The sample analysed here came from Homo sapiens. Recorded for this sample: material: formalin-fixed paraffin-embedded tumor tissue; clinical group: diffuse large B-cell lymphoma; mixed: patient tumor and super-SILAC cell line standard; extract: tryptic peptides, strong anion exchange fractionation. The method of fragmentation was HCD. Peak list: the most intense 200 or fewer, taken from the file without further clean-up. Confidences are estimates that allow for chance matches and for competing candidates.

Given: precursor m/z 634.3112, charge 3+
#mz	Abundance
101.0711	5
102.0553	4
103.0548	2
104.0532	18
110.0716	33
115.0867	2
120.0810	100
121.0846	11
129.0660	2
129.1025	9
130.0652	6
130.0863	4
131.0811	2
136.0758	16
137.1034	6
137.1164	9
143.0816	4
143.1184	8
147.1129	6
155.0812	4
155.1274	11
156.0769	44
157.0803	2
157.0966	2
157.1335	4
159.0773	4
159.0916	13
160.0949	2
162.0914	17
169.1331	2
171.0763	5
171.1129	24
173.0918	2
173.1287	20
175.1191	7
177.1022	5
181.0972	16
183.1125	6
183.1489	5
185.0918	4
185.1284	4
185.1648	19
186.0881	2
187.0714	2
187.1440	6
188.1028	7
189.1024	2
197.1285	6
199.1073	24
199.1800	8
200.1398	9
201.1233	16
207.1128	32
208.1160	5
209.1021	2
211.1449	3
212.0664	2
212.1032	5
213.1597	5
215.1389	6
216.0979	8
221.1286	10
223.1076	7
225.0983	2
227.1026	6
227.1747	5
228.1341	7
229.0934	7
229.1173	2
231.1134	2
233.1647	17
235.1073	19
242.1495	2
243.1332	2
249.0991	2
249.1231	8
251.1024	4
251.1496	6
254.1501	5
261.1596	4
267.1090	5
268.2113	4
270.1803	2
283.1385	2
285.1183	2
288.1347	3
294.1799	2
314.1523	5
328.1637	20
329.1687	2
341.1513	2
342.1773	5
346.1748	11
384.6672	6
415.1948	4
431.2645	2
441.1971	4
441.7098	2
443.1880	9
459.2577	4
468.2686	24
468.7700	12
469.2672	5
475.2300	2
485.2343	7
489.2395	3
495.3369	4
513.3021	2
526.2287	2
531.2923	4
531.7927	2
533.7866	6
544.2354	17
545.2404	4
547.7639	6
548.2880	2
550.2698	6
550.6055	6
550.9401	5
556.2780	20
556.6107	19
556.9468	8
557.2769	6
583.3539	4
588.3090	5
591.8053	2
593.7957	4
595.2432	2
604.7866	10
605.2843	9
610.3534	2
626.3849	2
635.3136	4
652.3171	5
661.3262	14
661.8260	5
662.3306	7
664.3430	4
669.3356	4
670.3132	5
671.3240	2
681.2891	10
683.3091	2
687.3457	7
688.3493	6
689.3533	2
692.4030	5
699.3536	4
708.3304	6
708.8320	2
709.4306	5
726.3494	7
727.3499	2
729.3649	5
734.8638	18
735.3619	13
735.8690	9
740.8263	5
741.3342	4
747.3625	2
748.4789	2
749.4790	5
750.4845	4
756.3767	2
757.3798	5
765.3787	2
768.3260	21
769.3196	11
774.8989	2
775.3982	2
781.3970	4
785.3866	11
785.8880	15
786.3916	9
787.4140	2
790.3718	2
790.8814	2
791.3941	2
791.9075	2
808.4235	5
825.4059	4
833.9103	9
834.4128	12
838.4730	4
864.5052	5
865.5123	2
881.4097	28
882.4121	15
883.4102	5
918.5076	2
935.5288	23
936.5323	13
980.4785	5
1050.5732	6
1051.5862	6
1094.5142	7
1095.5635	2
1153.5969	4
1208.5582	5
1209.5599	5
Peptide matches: {"FSPTFINNVISHTGTEH": "firm, 99%"}
Modifications: none
Mass error: +0.1 ppm
Explained intensity: 46%
Organism: Homo sapiens
Precursor neutral mass: 1899.912 Da
Order not fixed by the main ion series: F1-S2, G14-T15
Ions assigned:
102.0553 → immonium E
110.0716 → immonium H
120.0810 → immonium F
121.0846 → immonium F isotope
156.0769 → y1
157.0803 → y1 isotope
207.1128 → a2
208.1160 → a2 isotope
235.1073 → b2
267.1090 → y2-H2O
285.1183 → y2
314.1523 → b3-H2O
328.1637 → int NNV
329.1687 → int NNV isotope
341.1513 → y6^2+
342.1773 → int INN
346.1748 → int PTF
384.6672 → y7^2+
415.1948 → b4-H2O
443.1880 → y4
459.2577 → int PTFI
526.2287 → y5-H2O
544.2354 → y5
545.2404 → y5 isotope
547.7639 → y10^2+
556.2780 → y15^3+
556.6107 → y15^3+ isotope
556.9468 → y15^3+ 2nd isotope
557.2769 → y15^3+ 3rd isotope
604.7866 → y11^2+
605.2843 → y11^2+ isotope
652.3171 → y12-H2O^2+
661.3262 → y12^2+
661.8260 → y12^2+ isotope
662.3306 → y12^2+ 2nd isotope
681.2891 → y6
687.3457 → int PTFINN
688.3493 → int PTFINN isotope
689.3533 → int PTFINN 2nd isotope
726.3494 → y13-NH3^2+
734.8638 → y13^2+
735.3619 → y13^2+ isotope
735.8690 → y13^2+ 2nd isotope
768.3260 → y7
785.3866 → y14^2+
785.8880 → y14^2+ isotope
786.3916 → y14^2+ 2nd isotope
790.3718 → b7-NH3
825.4059 → y15-NH3^2+
833.9103 → y15^2+
834.4128 → y15^2+ isotope
881.4097 → y8
882.4121 → y8 isotope
883.4102 → y8 2nd isotope
980.4785 → y9
1094.5142 → y10
1208.5582 → y11
1209.5599 → y11 isotope